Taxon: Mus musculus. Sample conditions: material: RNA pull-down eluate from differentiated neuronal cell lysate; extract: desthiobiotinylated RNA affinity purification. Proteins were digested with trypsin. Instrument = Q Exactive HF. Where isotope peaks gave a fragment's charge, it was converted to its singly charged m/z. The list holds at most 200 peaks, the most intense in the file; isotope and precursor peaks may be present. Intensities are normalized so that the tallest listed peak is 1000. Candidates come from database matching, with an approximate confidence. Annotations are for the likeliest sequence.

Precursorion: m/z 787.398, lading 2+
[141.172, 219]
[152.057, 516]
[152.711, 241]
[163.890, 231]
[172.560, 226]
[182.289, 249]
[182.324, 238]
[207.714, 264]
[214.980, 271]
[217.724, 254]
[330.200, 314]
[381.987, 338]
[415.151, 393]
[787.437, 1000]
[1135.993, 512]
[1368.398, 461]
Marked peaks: 415.15: b4
Proposed sequence: [Gln->pyro-Glu]-QDSTEPAVMKSAKAK
Match probability: 60%
Lower-ranked matches: anything else (40%)